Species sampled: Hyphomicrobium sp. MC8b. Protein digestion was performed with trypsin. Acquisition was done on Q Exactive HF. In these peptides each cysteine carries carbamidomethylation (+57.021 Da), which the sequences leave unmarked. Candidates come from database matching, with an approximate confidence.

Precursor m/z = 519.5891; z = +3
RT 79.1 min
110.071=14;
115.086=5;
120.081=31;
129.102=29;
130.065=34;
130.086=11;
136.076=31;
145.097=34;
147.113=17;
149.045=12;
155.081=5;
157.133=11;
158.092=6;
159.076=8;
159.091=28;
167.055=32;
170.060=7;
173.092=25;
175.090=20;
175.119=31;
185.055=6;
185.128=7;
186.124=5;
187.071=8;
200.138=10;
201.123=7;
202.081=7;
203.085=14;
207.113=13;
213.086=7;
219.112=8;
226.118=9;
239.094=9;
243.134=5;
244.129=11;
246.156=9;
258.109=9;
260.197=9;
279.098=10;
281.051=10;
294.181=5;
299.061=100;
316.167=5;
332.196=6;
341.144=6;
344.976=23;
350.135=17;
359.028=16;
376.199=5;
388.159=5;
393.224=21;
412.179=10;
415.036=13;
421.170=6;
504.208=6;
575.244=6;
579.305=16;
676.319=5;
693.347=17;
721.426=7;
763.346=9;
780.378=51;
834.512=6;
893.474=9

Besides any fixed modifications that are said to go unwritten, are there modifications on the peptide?
No reportable modification.

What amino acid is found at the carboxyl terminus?
Arginine, i.e. R.

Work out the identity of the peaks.
120.081 is immonium F; 136.076 is immonium Y; 145.097 is a2; 155.081 is b2-H2O; 158.092 is y1-NH3; 159.091 is immonium W; 173.092 is b2; 175.119 is y1; 226.118 is b3-H2O; 244.129 is b3; 246.156 is y2; 258.109 is DAA internal; 350.135 is AYD internal; 376.199 is y3-NH3; 388.159 is SNW internal; 393.224 is y3; 421.170 is AAYD internal; 504.208 is b5-H2O; 575.244 is b6-H2O; 579.305 is y4; 676.319 is y5-NH3; 693.347 is y5; 763.346 is y6-NH3; 780.378 is y6

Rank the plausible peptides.
TAAYDAAISNWFAR (99%)

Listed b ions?
b2 and b3.

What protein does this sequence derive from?
Bifunctional purine biosynthesis protein PurH (purH, A0A1I7NTW7, Hyphomicrobium facile), residues 183 to 196.